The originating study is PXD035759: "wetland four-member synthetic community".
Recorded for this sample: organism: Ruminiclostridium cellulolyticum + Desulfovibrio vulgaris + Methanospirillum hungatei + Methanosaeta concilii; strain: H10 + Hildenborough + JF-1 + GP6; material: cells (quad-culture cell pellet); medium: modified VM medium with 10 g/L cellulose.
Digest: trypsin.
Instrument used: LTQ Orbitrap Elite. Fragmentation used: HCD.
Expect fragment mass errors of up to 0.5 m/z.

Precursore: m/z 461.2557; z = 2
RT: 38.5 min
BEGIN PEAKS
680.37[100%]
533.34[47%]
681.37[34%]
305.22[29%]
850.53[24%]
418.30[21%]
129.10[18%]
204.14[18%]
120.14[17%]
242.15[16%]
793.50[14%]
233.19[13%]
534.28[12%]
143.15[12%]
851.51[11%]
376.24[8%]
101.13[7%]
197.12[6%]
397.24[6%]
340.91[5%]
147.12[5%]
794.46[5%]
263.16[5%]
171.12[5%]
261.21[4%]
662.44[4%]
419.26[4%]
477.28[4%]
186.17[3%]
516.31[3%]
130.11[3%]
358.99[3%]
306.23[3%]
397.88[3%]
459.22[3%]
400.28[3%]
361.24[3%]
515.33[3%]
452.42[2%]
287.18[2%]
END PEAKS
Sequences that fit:
- AGLFDLTGK (prob. 99%)
Elemental formula: C42H68N10O13 | Monoisotopic mass: 920.4967 Da | Precursor error: +0.1 ppm | Matched intensity: 86% | Backbone bonds with an ion: 8 of 8 | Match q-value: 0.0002 | From protein: Short-chain dehydrogenase/reductase SDR (Ccel_2618, B8I6V4) | Residues: 2-10 | Precursor neutral mass: 920.497 Da
Assignments: 680.37 -> y_6, 533.34 -> y_5, 681.37 -> y_6 13C, 305.22 -> y_3, 850.53 -> y_8, 418.30 -> y_4, 129.10 -> b_2, 204.14 -> y_2, 120.14 -> immonium F, 242.15 -> b_3, 793.50 -> y_7, 534.28 -> y_5 13C, 851.51 -> y_8 13C, 101.13 -> a_2, 397.24 -> y_7^2, 340.91 -> y_6^2, 147.12 -> y_1, 794.46 -> y_7 13C, 662.44 -> y_6-H2O, 419.26 -> y_4 13C, 186.17 -> y_2-H2O, 516.31 -> y_5-NH3, 400.28 -> y_4-H2O, 361.24 -> a_4, 515.33 -> y_5-H2O, 452.42 -> p-H2O^2, 287.18 -> y_3-H2O